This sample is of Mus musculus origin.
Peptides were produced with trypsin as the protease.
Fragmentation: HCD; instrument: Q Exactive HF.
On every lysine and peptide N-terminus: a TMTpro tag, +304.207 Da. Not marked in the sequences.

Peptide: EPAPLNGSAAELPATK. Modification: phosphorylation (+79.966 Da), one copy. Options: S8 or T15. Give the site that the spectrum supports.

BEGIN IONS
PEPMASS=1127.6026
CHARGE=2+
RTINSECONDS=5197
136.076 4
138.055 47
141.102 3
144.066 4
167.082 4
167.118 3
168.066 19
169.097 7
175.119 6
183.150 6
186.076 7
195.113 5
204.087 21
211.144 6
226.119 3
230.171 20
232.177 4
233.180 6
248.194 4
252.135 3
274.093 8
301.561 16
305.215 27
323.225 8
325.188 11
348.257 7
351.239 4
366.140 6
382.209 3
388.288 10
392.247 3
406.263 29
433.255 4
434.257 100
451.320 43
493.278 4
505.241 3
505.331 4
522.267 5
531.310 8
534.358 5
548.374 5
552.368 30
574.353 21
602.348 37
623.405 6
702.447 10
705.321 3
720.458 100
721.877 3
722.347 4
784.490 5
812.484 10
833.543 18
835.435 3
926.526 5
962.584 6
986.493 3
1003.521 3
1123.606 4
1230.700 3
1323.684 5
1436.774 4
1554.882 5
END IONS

The modification is on S8: EPAPLNGS(ph)AAELPATK. The assignment to S8 agrees with y2 at 552.368, y4 at 720.458 and y5 at 833.543, while the assignment to T15 does not.

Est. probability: 0.99
What each peak is: 141.102 int PA-CO | 169.097 int PA | 183.150 int PL-CO | 211.144 int PL | 305.215 intact tag | 325.188 int PLN | 382.209 int PLNG | 406.263 a1 | 434.257 b1 | 451.320 y1 | 493.278 int PAPLN | 531.310 b2 | 534.358 y2-H2O | 552.368 y2 | 574.353 a3 | 602.348 b3 | 623.405 y3 | 702.447 y4-H2O | 720.458 y4 | 784.490 a5 | 812.484 b5 | 833.543 y5 | 926.526 b6 | 962.584 y6 | 1123.606 b9-H3PO4 | 1230.700 y10-H3PO4 | 1323.684 b11-H3PO4 | 1436.774 b12-H3PO4 | 1554.882 y13-H3PO4